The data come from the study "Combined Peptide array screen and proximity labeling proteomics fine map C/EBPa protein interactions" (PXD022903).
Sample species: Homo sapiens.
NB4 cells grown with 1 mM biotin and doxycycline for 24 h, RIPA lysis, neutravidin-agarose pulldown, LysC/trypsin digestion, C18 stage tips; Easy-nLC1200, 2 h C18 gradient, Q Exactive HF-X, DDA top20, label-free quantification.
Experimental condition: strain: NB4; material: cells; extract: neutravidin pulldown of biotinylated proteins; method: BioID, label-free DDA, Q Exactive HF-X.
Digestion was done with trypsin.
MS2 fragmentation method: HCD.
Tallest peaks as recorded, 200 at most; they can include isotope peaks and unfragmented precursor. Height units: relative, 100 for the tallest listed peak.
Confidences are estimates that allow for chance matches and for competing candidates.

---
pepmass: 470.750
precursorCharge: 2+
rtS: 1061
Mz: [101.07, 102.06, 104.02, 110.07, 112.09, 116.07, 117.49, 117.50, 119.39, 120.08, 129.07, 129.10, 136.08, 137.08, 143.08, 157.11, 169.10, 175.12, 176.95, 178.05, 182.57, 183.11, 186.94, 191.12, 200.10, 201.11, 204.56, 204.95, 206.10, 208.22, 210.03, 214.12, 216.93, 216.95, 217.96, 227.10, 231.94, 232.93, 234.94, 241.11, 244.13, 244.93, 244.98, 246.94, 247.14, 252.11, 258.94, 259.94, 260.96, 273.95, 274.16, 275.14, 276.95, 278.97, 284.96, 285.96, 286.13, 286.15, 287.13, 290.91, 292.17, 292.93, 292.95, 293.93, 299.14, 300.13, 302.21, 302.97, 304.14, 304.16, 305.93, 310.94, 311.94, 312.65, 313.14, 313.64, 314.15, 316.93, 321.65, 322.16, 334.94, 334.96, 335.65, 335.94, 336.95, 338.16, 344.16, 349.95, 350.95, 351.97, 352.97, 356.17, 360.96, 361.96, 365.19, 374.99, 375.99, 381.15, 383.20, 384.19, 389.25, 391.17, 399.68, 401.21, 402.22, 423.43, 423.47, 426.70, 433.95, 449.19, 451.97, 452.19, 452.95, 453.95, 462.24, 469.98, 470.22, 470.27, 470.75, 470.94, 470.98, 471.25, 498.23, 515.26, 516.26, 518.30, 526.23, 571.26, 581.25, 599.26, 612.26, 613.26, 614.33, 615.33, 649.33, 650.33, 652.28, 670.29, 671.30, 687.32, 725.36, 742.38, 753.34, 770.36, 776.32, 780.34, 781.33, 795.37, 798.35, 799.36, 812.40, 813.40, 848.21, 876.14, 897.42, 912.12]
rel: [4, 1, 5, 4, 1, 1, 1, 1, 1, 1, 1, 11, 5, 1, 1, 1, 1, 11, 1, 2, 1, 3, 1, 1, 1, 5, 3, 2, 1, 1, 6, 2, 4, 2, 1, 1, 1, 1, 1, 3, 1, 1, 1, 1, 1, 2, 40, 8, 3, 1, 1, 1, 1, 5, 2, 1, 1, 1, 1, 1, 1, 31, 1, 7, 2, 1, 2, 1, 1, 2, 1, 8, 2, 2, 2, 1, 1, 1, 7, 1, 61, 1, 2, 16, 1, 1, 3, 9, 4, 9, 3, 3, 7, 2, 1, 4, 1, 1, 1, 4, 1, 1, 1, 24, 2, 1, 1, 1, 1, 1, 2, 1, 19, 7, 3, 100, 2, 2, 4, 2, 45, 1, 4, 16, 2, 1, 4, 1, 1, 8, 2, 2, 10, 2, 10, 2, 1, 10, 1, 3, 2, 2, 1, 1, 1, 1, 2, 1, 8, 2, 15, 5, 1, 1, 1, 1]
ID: KYMETLR
Conf.: 90%
Other contenders: none found
Elemental formula: C41H69N11O12S; Intensity explained: 9%; Bond coverage: 5 of 6; Protein match: Deoxynucleotidyltransferase terminal-interacting protein 1 (DNTTIP1, Q9H147); Position in protein: 309-315; Species: Homo sapiens; Observed mass: 939.485 Da; Residues whose order the peaks leave open: T5-L6
Ions assigned:
- 812.40: y6
- 175.12: y1
- 649.33: y5
- 813.40: y6 M+1
- 136.08: imm Y
- 470.75: precursor^2
- 462.24: precursor-17^2
- 650.33: y5 M+1
- 518.30: y4
- 275.14: b2-17
- 389.25: y3
- 795.37: y6-17
- 102.06: imm E
- 137.08: imm Y M+1
- 157.11: y1-18
- 292.17: b2
- 112.09: imm R-17
- 274.16: b2-18
Likely interfering peptide: AFHNEAQVNPER (3+, m/z 471.23): y2 304.16, b3 356.17, y3 401.21, b4 470.22, y4 515.26, b5 599.26, y5 614.33, b6 670.29, y6 742.38, b7 798.35, b8 897.42